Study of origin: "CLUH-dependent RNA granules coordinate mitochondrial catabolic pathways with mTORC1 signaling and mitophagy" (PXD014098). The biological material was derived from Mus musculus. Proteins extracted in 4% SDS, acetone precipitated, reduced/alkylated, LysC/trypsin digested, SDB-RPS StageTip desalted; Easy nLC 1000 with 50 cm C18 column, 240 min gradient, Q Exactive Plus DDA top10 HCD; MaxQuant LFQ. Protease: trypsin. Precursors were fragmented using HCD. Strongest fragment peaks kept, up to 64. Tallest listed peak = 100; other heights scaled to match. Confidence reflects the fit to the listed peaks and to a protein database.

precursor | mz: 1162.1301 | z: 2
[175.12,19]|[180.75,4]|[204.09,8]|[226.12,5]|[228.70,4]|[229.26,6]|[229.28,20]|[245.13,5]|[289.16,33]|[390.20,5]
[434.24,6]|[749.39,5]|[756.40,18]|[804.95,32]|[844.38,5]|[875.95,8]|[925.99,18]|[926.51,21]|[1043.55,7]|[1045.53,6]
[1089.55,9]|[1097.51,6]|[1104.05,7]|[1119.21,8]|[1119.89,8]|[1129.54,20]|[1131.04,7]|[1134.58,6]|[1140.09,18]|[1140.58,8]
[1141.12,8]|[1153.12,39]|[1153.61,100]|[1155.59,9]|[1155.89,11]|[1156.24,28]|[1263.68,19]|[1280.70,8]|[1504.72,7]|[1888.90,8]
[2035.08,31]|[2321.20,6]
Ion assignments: 175.12 -> y1, 289.16 -> y2, 756.40 -> y7, 1280.70 -> y12, 804.95 -> y15^2, 925.99 -> y17^2, 245.13 -> b2, 1043.55 -> b9, 1140.58 -> b10, 2035.08 -> b19, 1263.68 -> y12-NH3, 1153.12 -> p-H2O^2, 1153.61 -> p-NH3^2
Proposed sequence: PFVELETNLPASRIPAGLENR (confidence 90%)
Mods: none | Precursor error: +5.4 ppm | Intensity explained: 56% | Bonds covered: 8 of 20 | Residues the ladder does not order: P1-F2, V3-E4, L5-E6, T7-L9, A11-I14, P15-E19